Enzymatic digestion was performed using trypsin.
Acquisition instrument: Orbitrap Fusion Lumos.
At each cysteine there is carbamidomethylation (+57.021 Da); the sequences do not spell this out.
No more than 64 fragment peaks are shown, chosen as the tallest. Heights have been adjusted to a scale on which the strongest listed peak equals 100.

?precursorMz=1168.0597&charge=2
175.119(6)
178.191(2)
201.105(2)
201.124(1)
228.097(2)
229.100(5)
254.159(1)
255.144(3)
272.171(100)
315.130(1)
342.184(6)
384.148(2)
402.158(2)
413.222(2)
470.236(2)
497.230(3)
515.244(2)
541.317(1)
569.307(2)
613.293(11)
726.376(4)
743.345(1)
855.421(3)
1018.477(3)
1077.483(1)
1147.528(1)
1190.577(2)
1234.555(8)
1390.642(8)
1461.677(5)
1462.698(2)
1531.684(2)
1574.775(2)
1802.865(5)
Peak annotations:
* 175.119 = y1 +R
* 272.171 = y2 +P
* 613.293 = y5 +PED
* 726.376 = y6 +L
* 855.421 = y7 +E
* 1018.477 = y8 +Y
* 1147.528 = y9 +E
* 1234.555 = y10 +S
* 1390.642 = y12 +GV
* 1461.677 = y13 +A
* 1574.775 = y14 +L
* 1802.865 = y16 +PM
* 201.124 = b2 +LS
* 254.159 = y2-H2O
* 255.144 = y2-NH3
* 515.244 = b6-H2O
* 743.345 = b8-H2O
* 1462.698 = b15-H2O
* 201.105 = PM-CO internal
* 229.100 = PM internal
* 342.184 = PML internal
* 413.222 = PMLA internal
* 569.307 = PMLAGV internal
Candidate: LSSSGTPMLAGVSEYELPEDPR
How sure: 99%
Precursor error: -0.0 ppm | Backbone bonds with an ion: 13 of 21 | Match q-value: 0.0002 | Observed mass: 2334.105 Da | Residues the ladder does not order: L1-S2, S3-T6, P7-M8, G11-V12, P18-D20